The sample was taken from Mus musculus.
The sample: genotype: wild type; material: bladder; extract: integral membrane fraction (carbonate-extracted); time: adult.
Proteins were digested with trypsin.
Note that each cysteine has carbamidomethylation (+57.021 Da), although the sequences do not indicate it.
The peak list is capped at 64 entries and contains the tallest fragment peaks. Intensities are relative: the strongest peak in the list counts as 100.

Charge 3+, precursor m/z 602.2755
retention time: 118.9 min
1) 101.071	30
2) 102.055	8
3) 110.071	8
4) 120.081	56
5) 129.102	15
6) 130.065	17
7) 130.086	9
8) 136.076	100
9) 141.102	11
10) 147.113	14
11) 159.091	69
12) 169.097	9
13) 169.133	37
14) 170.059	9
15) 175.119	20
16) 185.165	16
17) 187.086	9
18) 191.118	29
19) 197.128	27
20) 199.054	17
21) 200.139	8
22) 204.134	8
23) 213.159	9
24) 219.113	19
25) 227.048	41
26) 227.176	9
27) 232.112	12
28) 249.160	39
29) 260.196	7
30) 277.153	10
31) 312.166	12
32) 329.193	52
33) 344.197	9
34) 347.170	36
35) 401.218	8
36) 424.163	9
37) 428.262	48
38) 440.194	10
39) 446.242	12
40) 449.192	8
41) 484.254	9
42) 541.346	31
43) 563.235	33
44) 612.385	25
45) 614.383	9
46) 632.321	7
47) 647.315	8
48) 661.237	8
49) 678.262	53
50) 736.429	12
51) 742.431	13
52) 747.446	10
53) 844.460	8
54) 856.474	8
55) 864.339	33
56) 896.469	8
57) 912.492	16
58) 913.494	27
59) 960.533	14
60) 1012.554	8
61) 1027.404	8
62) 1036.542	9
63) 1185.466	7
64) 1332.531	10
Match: IYPVFGTYWDNCNR
Certainty: confident, 99%
Next best: none
PTMs: only the fixed ones; Elemental formula: C83H113N21O23S; Monoisotopic mass: 1803.8039 Da; Precursor mass error: +0.4 ppm; Matched intensity: 38%; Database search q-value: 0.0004; Source protein: Tubulointerstitial nephritis antigen-like (Tinagl1, Q99JR5); Residues: 110-123; Species: Mus musculus; Order taken from the database: I1-Y2, P3-V4, G6-T7, C12-N13
Annotated peaks: 175.119 [y1]; 449.192 [y3]; 563.235 [y4]; 678.262 [y5]; 864.339 [y6]; 1027.404 [y7]; 1185.466 [y9]; 1332.531 [y10]; 277.153 [b2]; 661.237 [y5-17]; 424.163 [y6-17^2+]; 249.160 [a2]; 344.197 [PVF internal]; 401.218 [PVFG internal]; 120.081 [F immonium]; 136.076 [Y immonium]; 159.091 [W immonium]
Likely co-fragmented peptide: AFQVWCVGNEALVGPR/3 at m/z 601.64, with 219.113 [b2]; 329.193 [y3]; 347.170 [b3]; 428.262 [y4]; 446.242 [b4]; 541.346 [y5]; 612.385 [y6]; 632.321 [b5]; 912.492 [y9]